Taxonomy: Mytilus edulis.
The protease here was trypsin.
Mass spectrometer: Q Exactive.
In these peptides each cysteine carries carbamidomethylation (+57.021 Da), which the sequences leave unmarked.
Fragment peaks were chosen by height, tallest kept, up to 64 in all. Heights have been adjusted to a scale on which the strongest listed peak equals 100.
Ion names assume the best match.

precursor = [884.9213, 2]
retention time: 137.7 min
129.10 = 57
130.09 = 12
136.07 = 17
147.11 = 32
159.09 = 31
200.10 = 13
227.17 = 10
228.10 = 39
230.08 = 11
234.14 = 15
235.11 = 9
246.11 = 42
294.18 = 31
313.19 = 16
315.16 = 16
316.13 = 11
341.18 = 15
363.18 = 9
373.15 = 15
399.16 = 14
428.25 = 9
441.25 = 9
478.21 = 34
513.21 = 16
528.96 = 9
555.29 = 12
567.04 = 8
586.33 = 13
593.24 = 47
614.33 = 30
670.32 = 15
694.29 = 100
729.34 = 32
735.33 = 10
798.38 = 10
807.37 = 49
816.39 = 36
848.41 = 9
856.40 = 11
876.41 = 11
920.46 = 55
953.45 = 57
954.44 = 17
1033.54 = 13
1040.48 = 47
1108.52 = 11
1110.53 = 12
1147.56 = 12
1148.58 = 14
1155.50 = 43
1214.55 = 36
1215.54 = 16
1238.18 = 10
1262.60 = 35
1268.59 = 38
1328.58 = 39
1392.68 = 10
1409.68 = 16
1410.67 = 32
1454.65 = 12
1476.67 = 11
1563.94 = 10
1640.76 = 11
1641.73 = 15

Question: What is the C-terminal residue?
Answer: K = lysine.

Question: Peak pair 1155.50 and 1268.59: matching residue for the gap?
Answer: The match is leucine or isoleucine (L/I): gap 113.09, residue mass 113.08.

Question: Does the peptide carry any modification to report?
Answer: Modifications to report: none.

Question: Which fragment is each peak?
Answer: {"147.11": "y1 +K", "294.18": "y2 +F", "441.25": "y3 +F", "555.29": "y4 +N", "670.32": "y5 +D", "856.40": "y6 +W", "953.45": "y7 +P", "1040.48": "y8 +S", "1155.50": "y9 +D", "1268.59": "y10 +L", "315.16": "b3 +KGE", "614.33": "b5 +WL", "816.39": "b7 +DS", "1328.58": "b11", "129.10": "y1-H2O", "130.09": "y1-NH3", "798.38": "b7-H2O", "586.33": "a5", "373.15": "int. GEW", "399.16": "int. PWD", "513.21": "int. PWDN", "159.09": "imm W"}

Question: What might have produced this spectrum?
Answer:
- KGEWLDSPWDNFFK: near certain, 99%
Likely interfering peptide: SGTIFDNILITDDESK/2 at m/z 884.44, with y2 234.14, b3 246.11, y3 363.18, y4 478.21, y5 593.24, y6 694.29, b7 735.33, y7 807.37, b8 848.41, y9 1033.54, y11 1262.60, y12 1409.68